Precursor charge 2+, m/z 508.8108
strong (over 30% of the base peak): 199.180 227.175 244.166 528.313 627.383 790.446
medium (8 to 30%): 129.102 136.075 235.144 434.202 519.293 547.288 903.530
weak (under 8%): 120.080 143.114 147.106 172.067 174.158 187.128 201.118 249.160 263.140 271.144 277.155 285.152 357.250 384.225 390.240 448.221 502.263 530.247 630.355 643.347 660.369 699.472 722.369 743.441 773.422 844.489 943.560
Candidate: ILYVGNLPK (99%)
Modifications: none
Elemental formula: C49H81N11O12
Theoretical neutral mass: 1015.6066 Da
Error: +0.4 ppm
Intensity explained: 79%
Bonds covered: 6 of 8
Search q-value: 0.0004
Measured neutral mass: 1015.607 Da
Order not shown by the fragments: G5-N6, P8-K9
Identified fragments:
y1-H2O 129.102
immonium Y 136.075
a2 199.180
b2 227.175
int YV-CO 235.144
y2 244.166
int LY-CO 249.160
int YV 263.140
int LY 277.155
y3 357.250
int VGNL 384.225
b3 390.240
int YVGN 434.202
y5 528.313
y6 627.383
b6-NH3 643.347
b6 660.369
y7-NH3 773.422
y7 790.446
y8 903.530

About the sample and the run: The proteins underwent trypsin digestion.